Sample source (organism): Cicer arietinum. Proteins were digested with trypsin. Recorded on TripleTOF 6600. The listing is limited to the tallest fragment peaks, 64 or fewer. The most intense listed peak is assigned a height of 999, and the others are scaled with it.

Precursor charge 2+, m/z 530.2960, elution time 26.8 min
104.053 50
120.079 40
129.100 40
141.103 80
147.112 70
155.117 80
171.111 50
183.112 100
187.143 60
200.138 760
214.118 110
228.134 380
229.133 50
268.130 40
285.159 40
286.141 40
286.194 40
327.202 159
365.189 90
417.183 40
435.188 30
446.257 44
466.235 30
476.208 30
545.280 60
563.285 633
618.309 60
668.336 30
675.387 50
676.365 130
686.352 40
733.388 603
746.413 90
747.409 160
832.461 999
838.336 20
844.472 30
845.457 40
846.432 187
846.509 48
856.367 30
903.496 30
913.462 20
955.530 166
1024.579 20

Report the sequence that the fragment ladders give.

A neutral mass of 1058.577 Da follows from the precursor at m/z 530.2960 with charge 2+.

Beginning at water plus a proton (19.018), read the y ions from the C-terminus:
y1 147.112: +128.094 = K
y3 365.189: +218.077 = perhaps A + M(+15.99), or M + S (order unknown)
y4 466.235: +101.046 = T
y5 563.285: +97.050 = P
y6 676.365: +113.080 = L/I
y7 733.388: +57.023 = G
y8 832.461: +99.073 = V
From the last y ion up to MH+: 227.12 = perhaps A + R, or L/I + N, or Q + V (order unknown)

Take a proton (1.007) as the start and read the b series from the N-terminus:
b2 228.134: +227.127 = perhaps A + R, or L/I + N, or Q + V (order unknown)
b3 327.202: +99.068 = V

Combined: [gap 227.127]VGLPT[gap 218.077]K. These steps give only the mass of each gap. Leu and Ile weigh the same, so both are written L.

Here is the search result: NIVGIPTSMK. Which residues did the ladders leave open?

Gap 227.127 -> NI (227.127)
Gap 218.077 -> SM (218.073)
Total: 1058.579 Da calculated, 1058.577 Da from the precursor.

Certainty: 0.99
Marked peaks: imm. M 104.05, y1 147.11, internal GI 171.11, a2 200.14, b2 228.13, internal PTS-H2O 268.13, internal PTS 286.14, b3 327.20, y3 365.19, y4 466.24, y5-H2O 545.28, y5 563.29, y6 676.37, y7 733.39, y8 832.46